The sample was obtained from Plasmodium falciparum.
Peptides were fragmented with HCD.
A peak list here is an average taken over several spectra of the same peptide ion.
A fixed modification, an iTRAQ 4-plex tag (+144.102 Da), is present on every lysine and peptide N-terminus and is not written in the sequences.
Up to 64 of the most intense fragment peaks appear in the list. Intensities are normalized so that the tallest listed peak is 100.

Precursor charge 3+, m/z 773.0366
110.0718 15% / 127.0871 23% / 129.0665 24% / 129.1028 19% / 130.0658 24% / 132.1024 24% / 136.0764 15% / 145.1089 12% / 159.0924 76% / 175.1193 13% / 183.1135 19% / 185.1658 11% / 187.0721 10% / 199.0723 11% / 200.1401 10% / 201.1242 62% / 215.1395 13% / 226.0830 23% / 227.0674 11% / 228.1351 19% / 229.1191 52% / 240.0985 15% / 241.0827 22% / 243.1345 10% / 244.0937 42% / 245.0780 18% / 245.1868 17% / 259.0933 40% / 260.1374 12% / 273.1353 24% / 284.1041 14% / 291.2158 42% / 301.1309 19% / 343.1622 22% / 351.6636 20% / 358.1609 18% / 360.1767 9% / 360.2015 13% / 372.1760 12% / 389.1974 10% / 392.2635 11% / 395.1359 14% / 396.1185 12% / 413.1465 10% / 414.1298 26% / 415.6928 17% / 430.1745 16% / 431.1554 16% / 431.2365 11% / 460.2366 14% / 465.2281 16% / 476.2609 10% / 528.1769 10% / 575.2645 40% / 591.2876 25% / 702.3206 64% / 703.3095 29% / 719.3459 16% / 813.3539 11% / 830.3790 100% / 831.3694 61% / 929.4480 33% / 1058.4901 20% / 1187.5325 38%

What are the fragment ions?
132.1024: y1 +L, 245.1868: y2 +L, 260.1374: b1 +D, 702.3206: b6, 830.3790: b7 +Q, 929.4480: b8 +V, 1058.4901: b9 +E, 1187.5325: b10 +E, 813.3539: b7-NH3, 343.1622: int(VEN), 358.1609: int(VEE), 372.1760: int(EEI), 413.1465: int(WED-H2O), 430.1745: int(ENW), 431.1554: int(WED), 159.0924: imm. W, 145.1089: whole tag, 831.3694: b7 iso1

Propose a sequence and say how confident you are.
{"DGAADQQVEEIVENWEDLL": "secure"}

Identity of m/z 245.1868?
m/z 245.1868 is labelled y2, which refers to the last 2 residues (LL), charge 1+.

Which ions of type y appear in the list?
y1 and y2.

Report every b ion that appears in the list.
b1, b6, b7, b8, b9 and b10.